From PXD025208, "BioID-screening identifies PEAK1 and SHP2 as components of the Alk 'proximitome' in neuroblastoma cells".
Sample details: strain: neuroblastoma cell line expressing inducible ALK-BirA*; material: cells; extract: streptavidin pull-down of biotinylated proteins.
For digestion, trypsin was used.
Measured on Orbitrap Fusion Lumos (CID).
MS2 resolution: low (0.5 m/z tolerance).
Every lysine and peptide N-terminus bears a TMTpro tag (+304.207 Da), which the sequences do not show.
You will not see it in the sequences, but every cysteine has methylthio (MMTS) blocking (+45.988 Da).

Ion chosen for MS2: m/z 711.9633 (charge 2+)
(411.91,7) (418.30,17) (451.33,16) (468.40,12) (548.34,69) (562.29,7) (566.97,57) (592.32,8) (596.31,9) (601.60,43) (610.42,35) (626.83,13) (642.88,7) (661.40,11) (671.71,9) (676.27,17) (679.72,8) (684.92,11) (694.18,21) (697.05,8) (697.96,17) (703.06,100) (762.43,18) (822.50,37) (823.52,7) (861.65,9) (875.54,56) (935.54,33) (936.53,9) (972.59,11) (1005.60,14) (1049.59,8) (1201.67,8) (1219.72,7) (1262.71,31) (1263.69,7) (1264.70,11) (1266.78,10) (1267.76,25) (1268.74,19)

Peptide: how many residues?
It has 8 residues.

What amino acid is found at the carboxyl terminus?
K, lysine.

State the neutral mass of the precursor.
Taking the proton mass 1.00728 off the m/z and then multiplying by 2 gives 1421.912 Da.

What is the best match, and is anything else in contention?
LSSGLLPK [very strong, 98%]

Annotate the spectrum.
| m/z | ion |
|---|---|
| 418.30 | b(1) |
| 451.33 | y(1) |
| 548.34 | y(2) |
| 592.32 | b(3) |
| 661.40 | y(3) |
| 703.06 | precursor-H2O^2+ |
| 762.43 | b(5) |
| 875.54 | b(6) |
| 972.59 | b(7) |
| 1005.60 | y(7) |

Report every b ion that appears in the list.
b1, b3, b5, b6 and b7.

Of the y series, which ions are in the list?
y1, y2, y3 and y7.

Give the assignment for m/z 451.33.
The ion y(1) gives the peak at m/z 451.33; it corresponds to the last residue (K), charge 1+.

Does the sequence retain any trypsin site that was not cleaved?
No site was missed.